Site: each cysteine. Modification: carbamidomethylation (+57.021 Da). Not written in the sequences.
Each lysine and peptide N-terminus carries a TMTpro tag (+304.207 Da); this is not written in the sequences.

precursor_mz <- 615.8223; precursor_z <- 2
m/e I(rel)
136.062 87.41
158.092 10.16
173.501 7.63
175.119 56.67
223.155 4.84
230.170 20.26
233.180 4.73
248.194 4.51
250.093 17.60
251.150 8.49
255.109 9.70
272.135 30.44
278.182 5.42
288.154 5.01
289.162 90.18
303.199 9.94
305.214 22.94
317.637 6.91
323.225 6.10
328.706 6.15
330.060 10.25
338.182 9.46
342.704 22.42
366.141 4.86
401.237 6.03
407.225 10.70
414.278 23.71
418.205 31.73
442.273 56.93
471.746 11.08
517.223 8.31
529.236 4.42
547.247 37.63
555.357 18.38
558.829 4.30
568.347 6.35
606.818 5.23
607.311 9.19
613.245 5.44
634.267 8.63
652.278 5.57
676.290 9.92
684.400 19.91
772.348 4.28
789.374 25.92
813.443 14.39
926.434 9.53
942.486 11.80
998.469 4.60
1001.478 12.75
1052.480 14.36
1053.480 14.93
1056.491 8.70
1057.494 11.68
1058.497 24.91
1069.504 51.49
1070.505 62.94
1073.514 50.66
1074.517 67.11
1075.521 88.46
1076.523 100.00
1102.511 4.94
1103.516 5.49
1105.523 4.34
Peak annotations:
289.162,y2
442.273,b1
175.119,y1
547.247,y4
418.205,y3
272.135,y2-NH3
789.374,y6
414.278,a1
305.214,tag ion
684.400,b3
555.357,b2
813.443,b4
942.486,b5
471.746,b5^2
407.225,b4^2
158.092,y1-NH3
676.290,y5
607.311,p-NH3^2
606.818,p-H2O^2
529.236,y4-H2O
772.348,y6-NH3
Top hit: HLEEENR
Probability correct: 0.99
Mods: only the fixed ones | Calculated mass: 1229.6325 Da | Precursor mass error: -2.0 ppm | Cleavages seen: 6 of 6 | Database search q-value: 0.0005 | Neutral mass: 1229.630 Da

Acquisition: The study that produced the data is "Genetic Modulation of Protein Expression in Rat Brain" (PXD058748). Source species: Rattus norvegicus. Recorded for this sample: material: whole brain. Peptides were produced with trypsin as the protease. Instrument: Orbitrap Fusion; fragmentation: HCD.